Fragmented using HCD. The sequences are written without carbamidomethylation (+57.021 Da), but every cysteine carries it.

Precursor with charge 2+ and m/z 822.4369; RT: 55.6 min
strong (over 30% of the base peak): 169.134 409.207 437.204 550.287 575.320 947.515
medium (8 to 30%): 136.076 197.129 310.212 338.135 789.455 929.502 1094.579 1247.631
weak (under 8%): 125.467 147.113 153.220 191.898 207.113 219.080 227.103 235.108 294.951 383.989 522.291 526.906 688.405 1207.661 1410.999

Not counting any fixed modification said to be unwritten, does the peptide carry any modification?
Yes. Modification(s): cyclisation to pyroglutamate on the N-terminus.

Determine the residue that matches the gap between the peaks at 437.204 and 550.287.
The gap equals 113.083 and corresponds to leucine or isoleucine (L/I), which has a residue mass of 113.084.

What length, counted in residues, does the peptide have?
The peptide has 15 residues.

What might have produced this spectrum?
* [-17.0265]-QEPVLFGTTISNNIK [near certain]

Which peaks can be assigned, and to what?
- b4, 437.204
- b5, 550.287
- y9, 947.515
- int. PV-CO, 169.134
- a4, 409.207
- y5, 575.320
- y10, 1094.579
- b3, 338.135
- y7, 789.455
- int. PVL, 310.212
- int. PV, 197.129
- y9-H2O, 929.502
- y6, 688.405
- y11, 1207.661
- a5, 522.291
- int. EP, 227.103
- y1, 147.113

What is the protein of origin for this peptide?
ATP-binding cassette sub-family B member 5 (ABCB5, Q2M3G0), residues 469 to 483.

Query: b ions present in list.
b3, b4 and b5.

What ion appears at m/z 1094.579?
m/z 1094.579 corresponds to y10, i.e. the last 10 residues (FGTTISNNIK), charge 1+.